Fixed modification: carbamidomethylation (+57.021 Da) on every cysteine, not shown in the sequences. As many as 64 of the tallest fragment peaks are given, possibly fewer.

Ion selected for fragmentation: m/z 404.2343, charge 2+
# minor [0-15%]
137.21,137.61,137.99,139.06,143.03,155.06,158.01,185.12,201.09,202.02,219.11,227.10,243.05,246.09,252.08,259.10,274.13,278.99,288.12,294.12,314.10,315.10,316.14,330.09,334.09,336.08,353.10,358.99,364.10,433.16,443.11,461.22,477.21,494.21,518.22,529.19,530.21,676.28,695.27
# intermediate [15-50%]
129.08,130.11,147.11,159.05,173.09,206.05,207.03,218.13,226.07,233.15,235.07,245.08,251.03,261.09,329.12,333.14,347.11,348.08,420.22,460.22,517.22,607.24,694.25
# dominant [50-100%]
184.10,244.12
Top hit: LSFLEAK [high]
PTMs: none
Calculated monoisotopic mass: 806.4538 Da
Precursor mass error: +0.3 ppm
From protein: ATP-dependent Clp protease ATP-binding subunit ClpX (clpX, Q118P6)
Measured neutral mass: 806.454 Da
Residues the ladder does not order: none
Peak assignments: 129.08 y1-H2O; 147.11 y1; 173.09 a2; 218.13 y2; 329.12 y3-H2O; 694.25 y6; 460.22 y4; 348.08 b3; 607.24 y5; 347.11 y3; 201.09 b2; 676.28 y6-H2O

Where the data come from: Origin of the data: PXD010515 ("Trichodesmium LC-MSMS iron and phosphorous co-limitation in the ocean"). Sample species: Trichodesmium erythraeum IMS101. Experimental condition: strain: IMS101. Digestion: trypsin. Instrument of acquisition: Orbitrap Fusion. Fragment tolerance: 0.5 m/z.